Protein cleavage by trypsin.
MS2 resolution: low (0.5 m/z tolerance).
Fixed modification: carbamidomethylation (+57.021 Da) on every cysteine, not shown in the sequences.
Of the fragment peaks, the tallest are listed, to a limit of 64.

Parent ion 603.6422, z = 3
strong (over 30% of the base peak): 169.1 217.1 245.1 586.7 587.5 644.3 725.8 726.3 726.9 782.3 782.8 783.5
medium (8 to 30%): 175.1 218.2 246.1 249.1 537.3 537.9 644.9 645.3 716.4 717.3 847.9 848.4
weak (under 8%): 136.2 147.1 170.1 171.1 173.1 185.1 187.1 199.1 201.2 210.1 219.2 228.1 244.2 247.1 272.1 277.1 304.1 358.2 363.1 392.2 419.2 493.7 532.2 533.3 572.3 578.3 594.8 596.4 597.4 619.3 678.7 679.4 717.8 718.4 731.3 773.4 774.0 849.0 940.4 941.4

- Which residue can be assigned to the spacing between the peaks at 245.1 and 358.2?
  Subtraction gives 113.1, which matches the residue mass of leucine or isoleucine (L/I) (113.1).

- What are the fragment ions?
  175.1 = y1; 847.9 = y15 2+; 245.1 = b2; 358.2 = b3; 725.8 = b13 2+; 782.3 = b14 2+; 217.1 = a2

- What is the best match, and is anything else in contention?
  DELEGALHQAKEELAR (90%)

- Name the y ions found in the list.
  y1 and y15.